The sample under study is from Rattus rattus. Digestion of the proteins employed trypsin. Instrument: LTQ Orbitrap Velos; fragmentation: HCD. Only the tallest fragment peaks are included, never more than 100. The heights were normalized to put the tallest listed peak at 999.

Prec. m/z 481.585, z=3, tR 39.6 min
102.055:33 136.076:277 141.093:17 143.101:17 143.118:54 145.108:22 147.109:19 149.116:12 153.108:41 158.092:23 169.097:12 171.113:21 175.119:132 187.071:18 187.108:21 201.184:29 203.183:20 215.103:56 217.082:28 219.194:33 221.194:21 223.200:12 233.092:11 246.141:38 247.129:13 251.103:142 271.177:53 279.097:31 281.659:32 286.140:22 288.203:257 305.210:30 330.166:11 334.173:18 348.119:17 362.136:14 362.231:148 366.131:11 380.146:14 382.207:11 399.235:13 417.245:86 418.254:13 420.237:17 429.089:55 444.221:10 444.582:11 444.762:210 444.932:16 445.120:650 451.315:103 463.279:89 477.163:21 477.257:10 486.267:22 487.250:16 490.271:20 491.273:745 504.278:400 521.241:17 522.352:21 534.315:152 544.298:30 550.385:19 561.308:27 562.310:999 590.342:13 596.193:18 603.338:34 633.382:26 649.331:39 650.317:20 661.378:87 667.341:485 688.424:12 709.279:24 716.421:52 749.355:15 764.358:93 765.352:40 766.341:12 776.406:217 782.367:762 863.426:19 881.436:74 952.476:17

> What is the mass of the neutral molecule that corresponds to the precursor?
1441.733 Da; that is (m/z − 1.00728) times 3.

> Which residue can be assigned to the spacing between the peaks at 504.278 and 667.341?
The residue mass of tyrosine (Y) is 163.063, which matches the gap of 163.063.

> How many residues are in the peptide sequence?
Peptide length = 10 residues.

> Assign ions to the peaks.
102.055 is Imm-E, 136.076 is Imm-Y, 143.118 is internal-AV-CO, 158.092 is y1-NH3+, 171.113 is internal-AV, 175.119 is y1+, 187.108 is internal-VD-CO, 215.103 is internal-VD, 217.082 is internal-SE, 233.092 is internal-YS-H2O, 251.103 is internal-YS, 271.177 is y2-NH3+, 279.097 is internal-DY, 286.140 is internal-AVD, 288.203 is y2+, 305.210 is whole tag, 330.166 is internal-SEL, 334.173 is y5++, 348.119 is internal-DYS-H2O, 362.136 is internal-YSE-H2O, 362.231 is b1+, 366.131 is internal-DYS, 380.146 is internal-YSE, 399.235 is y3-H2O+, 417.245 is y3+, 418.254 is y3+ iso1, 463.279 is a2+, 486.267 is y4-H2O+, 487.250 is y4-NH3+, 491.273 is b2+, 504.278 is y4+, 534.315 is a3+, 544.298 is b3-H2O+, 562.310 is b3+, 633.382 is a4+, 649.331 is y5-H2O+, 650.317 is y5-NH3+, 661.378 is b4+, 667.341 is y5+, 764.358 is y6-H2O+, 765.352 is y6-H2O+ iso1, 776.406 is b5+, 782.367 is y6+, 863.426 is y7-H2O+, 881.436 is y7+, 952.476 is y8+

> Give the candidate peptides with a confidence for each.
[iTRAQ8plex]-GEAVDYSELR (prob. 99%)

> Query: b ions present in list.
b1, b2, b3, b4 and b5.

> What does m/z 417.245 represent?
You are looking at y3+ at m/z 417.245, which corresponds to the last 3 residues (ELR), charge 1+.